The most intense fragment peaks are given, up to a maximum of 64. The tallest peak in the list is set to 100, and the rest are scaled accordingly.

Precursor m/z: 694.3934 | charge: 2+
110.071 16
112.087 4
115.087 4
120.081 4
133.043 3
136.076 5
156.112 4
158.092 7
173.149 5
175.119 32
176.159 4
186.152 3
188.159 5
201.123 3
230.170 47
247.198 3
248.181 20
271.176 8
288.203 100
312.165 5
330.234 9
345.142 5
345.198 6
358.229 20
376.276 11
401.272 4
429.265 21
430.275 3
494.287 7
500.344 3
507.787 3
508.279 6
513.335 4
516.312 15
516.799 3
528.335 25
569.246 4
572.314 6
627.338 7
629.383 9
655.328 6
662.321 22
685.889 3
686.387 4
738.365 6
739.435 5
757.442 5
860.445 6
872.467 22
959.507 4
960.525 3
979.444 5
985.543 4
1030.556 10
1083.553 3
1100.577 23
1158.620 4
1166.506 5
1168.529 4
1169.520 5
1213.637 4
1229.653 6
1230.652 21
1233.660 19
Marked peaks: 175.119 = y1, 288.203 = y2, 516.312 = y4, 860.445 = y7, 959.507 = y8, 1030.556 = y9, 358.229 = b1, 429.265 = b2, 528.335 = b3, 629.383 = b4, 757.442 = b5, 872.467 = b6, 985.543 = b7, 1100.577 = b8, 158.092 = y1-17, 271.176 = y2-17, 739.435 = b5-18, 1083.553 = b8-17, 330.234 = a1, 401.272 = a2, 500.344 = a3, 201.123 = internal VT, 345.142 = internal TQD, 112.087 = imm(R-17), 230.170 = cleaved tag
Peptide: [TMT6plex]-QAVTQDLDLR - secure
Mods: a TMT 6/10/11-plex tag on the N-terminus
Matched intensity: 60%
Backbone bonds with an ion: 9 of 9
Observed mass: 1386.772 Da
Order not shown by the fragments: none

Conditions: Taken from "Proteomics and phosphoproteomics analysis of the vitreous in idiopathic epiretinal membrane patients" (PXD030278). Biological source: Homo sapiens. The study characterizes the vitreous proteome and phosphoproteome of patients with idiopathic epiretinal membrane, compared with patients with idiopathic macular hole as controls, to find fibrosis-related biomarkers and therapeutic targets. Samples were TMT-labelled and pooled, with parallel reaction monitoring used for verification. The sample: material: vitreous humor. Protease used: trypsin. Instrument: Orbitrap Exploris 480, HCD.